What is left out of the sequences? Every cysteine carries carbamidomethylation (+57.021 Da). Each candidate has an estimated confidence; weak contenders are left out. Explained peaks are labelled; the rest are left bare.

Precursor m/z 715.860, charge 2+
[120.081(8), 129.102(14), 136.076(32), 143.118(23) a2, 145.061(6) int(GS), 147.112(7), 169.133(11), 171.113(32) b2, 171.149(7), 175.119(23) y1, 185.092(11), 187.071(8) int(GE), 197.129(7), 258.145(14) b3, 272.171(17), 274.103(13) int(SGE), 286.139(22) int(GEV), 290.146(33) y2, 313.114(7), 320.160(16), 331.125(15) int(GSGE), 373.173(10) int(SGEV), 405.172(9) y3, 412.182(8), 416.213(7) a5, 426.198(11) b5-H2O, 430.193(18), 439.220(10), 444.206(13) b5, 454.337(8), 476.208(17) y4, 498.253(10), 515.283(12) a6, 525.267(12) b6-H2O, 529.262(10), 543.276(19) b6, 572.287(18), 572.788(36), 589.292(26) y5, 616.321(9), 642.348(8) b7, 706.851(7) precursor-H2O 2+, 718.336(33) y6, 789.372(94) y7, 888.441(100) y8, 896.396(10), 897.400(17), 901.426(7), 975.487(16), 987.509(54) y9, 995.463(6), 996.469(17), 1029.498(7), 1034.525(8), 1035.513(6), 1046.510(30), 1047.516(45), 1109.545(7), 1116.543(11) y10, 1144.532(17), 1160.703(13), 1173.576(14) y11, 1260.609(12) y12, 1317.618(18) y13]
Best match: IGSGEVVAELADDR
Estimated probability: 99%
Modified residues: none
Molecular formula: C59H99N17O24
Monoisotopic mass: 1429.7049 Da
Share of listed intensity explained: 59%
Backbone bonds with an ion: 13 of 13
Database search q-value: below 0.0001

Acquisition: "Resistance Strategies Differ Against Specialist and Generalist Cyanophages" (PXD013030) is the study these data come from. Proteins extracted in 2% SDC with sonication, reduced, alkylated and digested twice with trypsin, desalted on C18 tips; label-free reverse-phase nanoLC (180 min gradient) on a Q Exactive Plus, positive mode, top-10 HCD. Conditions of this sample: organism: Synechococcus; treatment: uninfected. For digestion, trypsin was used. Peptides were fragmented with HCD.